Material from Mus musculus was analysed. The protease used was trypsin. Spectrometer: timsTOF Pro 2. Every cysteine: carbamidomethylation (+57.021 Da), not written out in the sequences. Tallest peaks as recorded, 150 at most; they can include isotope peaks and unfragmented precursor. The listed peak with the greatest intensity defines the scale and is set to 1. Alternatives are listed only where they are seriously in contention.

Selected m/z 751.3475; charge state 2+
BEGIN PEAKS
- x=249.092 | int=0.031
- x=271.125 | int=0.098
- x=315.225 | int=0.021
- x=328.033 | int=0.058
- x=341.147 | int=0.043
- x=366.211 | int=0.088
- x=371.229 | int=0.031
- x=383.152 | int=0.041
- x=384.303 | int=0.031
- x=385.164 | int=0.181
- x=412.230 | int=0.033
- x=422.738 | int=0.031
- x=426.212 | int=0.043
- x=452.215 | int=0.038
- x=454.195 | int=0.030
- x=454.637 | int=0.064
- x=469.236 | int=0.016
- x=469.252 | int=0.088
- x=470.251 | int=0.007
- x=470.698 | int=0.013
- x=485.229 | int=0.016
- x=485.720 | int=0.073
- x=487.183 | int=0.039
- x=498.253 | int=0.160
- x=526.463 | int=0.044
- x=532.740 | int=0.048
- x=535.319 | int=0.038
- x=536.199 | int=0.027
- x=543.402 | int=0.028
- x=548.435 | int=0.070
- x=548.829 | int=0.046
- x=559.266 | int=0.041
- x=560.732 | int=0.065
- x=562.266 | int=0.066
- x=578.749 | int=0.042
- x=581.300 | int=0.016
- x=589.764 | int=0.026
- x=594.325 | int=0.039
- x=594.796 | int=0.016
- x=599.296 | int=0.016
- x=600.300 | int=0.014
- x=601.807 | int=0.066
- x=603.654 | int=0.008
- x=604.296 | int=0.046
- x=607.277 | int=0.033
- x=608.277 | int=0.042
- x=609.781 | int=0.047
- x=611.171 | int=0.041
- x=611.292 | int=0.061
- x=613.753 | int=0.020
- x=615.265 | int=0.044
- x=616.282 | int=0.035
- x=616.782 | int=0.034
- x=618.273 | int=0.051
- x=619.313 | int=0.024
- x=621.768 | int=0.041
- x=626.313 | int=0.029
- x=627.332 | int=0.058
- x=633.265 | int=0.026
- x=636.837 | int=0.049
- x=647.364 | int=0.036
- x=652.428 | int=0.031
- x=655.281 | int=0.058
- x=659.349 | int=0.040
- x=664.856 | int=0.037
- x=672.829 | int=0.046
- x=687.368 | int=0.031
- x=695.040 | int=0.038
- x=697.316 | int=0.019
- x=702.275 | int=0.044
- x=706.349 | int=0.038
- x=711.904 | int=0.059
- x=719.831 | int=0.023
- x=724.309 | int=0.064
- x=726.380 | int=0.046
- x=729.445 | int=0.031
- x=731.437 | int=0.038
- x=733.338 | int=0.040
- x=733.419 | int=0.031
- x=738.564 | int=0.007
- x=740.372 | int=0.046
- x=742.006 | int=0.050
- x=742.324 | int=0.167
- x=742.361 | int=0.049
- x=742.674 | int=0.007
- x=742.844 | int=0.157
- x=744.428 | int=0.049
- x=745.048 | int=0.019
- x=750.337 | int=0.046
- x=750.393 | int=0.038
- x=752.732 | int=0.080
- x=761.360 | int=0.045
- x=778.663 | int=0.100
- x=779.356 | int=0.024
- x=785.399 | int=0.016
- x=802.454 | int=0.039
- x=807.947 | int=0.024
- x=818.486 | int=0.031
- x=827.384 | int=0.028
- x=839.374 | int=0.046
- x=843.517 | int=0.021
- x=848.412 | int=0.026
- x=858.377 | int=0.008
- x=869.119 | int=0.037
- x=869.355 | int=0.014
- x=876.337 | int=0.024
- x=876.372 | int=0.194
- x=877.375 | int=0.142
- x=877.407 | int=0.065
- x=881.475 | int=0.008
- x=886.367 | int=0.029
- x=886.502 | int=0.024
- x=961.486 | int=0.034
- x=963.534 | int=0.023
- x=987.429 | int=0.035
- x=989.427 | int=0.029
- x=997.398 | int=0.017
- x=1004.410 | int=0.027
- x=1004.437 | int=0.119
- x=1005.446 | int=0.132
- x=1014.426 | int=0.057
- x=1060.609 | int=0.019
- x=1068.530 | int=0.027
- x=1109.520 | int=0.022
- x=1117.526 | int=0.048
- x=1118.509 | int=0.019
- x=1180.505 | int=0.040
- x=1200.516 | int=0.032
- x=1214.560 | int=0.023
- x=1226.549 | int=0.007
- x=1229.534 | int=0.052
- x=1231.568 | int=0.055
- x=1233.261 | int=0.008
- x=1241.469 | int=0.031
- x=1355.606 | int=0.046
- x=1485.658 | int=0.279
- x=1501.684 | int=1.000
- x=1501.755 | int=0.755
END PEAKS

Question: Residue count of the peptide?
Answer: Residue count: 12.

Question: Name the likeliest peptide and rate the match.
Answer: [+27.9949]-EINLQDYEGHQK, probability 90%

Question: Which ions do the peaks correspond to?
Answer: 271.125 b2+, 385.164 b3+, 412.230 y3+, 469.252 y4+, 470.251 y4+ M+1, 498.253 b4+, 536.199 int(QDYE), 559.266 y9++, 607.277 y10-H2O++, 616.282 y10++, 616.782 y10++ M+1, 626.313 b5+, 672.829 y11++, 724.309 b6-NH3+, 742.844 parent-NH3++, 761.360 y6+, 858.377 y7-H2O+, 876.372 y7+, 877.375 y7+ M+1, 987.429 y8-NH3+, 1004.437 y8+, 1005.446 y8+ M+1, 1117.526 y9+, 1214.560 y10-NH3+, 1231.568 y10+, 1355.606 b11+, 1501.684 parent+

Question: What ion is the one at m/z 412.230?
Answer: The m/z 412.230 peak is y3+, meaning the last 3 residues (HQK), charge 1+.

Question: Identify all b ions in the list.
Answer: b2, b3, b4, b5 and b11.